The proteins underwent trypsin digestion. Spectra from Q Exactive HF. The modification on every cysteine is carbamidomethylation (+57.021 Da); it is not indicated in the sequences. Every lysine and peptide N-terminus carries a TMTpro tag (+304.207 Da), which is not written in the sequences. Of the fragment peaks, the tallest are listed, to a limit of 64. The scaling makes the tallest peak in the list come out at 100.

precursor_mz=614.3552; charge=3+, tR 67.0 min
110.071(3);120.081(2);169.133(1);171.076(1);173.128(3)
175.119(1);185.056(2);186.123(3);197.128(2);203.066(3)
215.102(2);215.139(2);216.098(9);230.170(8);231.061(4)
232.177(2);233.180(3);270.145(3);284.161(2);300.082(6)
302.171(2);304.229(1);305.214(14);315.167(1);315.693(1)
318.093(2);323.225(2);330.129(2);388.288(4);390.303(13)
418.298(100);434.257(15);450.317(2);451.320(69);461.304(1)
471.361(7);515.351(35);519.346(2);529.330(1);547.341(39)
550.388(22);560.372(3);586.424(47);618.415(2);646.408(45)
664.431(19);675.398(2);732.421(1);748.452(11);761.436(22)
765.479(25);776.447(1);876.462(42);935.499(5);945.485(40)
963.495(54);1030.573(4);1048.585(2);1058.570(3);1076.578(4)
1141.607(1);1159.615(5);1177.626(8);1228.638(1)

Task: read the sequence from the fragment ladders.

Charge 3+ and m/z 614.3552 put the neutral mass of the precursor at 1840.044 Da.

y series, read from the C-terminus, beginning at water plus a proton (19.018):
y1 451.320: +432.302 = K(+304.21)
y2 550.388: +99.068 = V
y3 664.431: +114.043 = N
y4 765.479: +101.048 = T
Going from the last y ion to the whole peptide (MH+): 1075.57 = a stretch that the mass alone does not identify

The b-ion series, read from the N-terminus, with a start of 1.007 (one proton):
b1 434.257: +433.250 = E with the terminal +304.21
b2 547.341: +113.084 = L/I
b3 646.408: +99.067 = V
b4 761.436: +115.028 = D
b5 876.462: +115.026 = D
b6 963.495: +87.033 = S
b7 1076.578: +113.083 = L/I
b8 1177.626: +101.048 = T
MH+ - H2O - last b ion: 645.41 = a stretch that the mass alone does not identify

The match is the peptide ELVDDSITNVK. Its calculated mass is 1840.044 Da. The steps do not tell L from I, so the letters chosen there are not shown by the ladders.

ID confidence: 99%
Peak labels:
internal DS-H2O 185.06
internal IT-H2O 197.13
internal DS 203.07
internal VD 215.10
internal IT 215.14
internal TN 216.10
internal DD 231.06
internal SIT-H2O 284.16
internal DDS-H2O 300.08
internal SIT 302.17
whole tag 305.21
internal TNV 315.17
internal DDS 318.09
internal VDD 330.13
b1 434.26
y1 451.32
a2 519.35
b2-H2O 529.33
b2 547.34
y2 550.39
a3 618.42
b3 646.41
y3 664.43
y4-NH3 748.45
b4 761.44
y4 765.48
b5 876.46
a6 935.50
b6-H2O 945.49
b6 963.50
a7 1048.59
b7-H2O 1058.57
b7 1076.58
b8-H2O 1159.62
b8 1177.63